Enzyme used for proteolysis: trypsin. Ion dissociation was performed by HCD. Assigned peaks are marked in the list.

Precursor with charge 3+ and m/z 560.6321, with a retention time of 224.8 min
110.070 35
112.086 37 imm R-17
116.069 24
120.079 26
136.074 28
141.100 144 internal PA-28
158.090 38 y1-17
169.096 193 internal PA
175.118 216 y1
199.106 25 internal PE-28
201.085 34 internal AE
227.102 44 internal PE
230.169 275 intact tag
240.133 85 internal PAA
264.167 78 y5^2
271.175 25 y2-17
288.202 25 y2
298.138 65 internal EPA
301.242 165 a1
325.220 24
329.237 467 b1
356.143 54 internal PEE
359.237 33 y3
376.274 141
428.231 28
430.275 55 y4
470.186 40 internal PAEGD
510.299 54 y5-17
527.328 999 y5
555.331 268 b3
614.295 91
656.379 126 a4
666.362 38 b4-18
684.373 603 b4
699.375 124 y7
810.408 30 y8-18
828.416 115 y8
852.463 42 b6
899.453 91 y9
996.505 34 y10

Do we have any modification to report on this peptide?
Yes. Reportable: a TMT 6/10/11-plex tag on the N-terminus.

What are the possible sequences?
(+229.16)-VPEEPAEGDPAALR
Reliability: 99%

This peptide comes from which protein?
Uncharacterized protein (CHLRE_03g191150v5, A8IRX8), residues 434 to 447.

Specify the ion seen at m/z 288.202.
m/z 288.202: y2, the last 2 residues (LR), charge 1+.